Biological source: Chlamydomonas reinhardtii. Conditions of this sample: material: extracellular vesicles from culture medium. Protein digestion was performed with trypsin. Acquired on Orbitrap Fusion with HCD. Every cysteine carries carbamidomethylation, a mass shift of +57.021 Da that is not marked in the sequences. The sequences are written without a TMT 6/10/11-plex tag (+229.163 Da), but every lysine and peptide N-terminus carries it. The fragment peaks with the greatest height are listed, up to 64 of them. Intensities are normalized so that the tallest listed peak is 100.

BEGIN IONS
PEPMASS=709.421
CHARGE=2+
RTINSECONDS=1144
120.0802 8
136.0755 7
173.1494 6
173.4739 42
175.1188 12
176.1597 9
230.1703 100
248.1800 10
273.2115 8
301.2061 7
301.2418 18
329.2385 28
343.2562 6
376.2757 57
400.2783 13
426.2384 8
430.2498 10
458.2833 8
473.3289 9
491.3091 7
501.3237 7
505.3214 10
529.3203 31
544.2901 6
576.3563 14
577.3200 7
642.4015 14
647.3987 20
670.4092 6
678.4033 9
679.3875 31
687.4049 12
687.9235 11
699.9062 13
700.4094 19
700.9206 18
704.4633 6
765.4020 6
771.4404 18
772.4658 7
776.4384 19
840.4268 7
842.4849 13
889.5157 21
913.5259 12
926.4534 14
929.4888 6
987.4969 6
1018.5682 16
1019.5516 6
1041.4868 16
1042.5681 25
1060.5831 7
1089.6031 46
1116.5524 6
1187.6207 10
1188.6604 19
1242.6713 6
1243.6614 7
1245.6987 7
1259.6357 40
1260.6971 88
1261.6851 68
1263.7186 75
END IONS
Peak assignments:
y1+: 376.2757
y2+: 505.3214
y3+: 576.3563
y4+: 647.3987
y5+: 776.4384
y6+: 889.5157
y7+: 1018.5682
y8+: 1089.6031
b1+: 329.2385
b2+: 400.2783
b3+: 529.3203
b4+: 642.4015
b5+: 771.4404
b6+: 842.4849
b7+: 913.5259
b8+: 1042.5681
a1+: 301.2418
a3+: 501.3237
parent-H2O++: 700.4094
tag ion: 230.1703
Ranked matches:
1. VAEIEAAEK | secure, 99%
Modified residues: only the fixed ones
Calculated mass: 1416.8230 Da
Explained intensity: 43%
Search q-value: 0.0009
Protein match: CCT-beta (CHLRE_09g416750v5, A0A2K3DG23)
Species: Chlamydomonas reinhardtii
Neutral mass: 1416.827 Da